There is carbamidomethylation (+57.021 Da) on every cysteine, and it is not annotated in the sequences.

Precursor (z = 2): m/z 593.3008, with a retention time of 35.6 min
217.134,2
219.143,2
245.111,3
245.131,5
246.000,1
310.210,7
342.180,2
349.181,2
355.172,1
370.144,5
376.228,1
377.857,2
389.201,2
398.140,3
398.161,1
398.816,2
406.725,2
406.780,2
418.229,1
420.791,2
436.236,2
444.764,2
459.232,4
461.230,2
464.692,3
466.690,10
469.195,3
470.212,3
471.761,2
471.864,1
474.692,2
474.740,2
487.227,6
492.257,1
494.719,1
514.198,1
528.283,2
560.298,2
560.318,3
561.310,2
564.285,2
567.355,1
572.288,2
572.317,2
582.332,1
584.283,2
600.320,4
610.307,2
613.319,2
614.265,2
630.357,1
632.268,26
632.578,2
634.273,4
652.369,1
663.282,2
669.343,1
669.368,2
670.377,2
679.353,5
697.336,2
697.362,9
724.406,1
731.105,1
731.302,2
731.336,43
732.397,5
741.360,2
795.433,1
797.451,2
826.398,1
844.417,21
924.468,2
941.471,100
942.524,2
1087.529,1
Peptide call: MIPLVYSHPE
Assignment confidence: 0.99
Modified residues: none; Molecular formula: C55H84N12O15S; Calculated monoisotopic mass: 1184.5900 Da; Precursor error: -2.5 ppm; Explained intensity: 63%; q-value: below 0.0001; Observed mass: 1184.587 Da; Peptide ends: one end was not made by the enzyme; Order not fixed by the main ion series: M1-I2, S7-H8, P9-E10
Fragment assignments: y2+ +PE = 245.111, y4+ +SH = 469.195, y5+ +Y = 632.268, y6+ +V = 731.336, y7+ +L = 844.417, y8+ +P = 941.471, b2+ +MI = 245.131, b3+ +P = 342.180, y5-H2O+ = 614.265, y7-H2O+ = 826.398, a2+ = 217.134, internal-PLV = 310.210, internal-VYSH = 487.227, internal-PLVYSH = 697.362

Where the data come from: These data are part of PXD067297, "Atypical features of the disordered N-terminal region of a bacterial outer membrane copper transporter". This one is from Caulobacter vibrioides NA1000. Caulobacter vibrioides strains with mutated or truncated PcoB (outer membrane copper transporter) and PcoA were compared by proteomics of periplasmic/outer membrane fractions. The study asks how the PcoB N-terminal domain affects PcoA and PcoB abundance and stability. Sample conditions: strain: NA1000; medium: PYE. Protein digestion was performed with trypsin. The spectra were recorded on timsTOF Pro.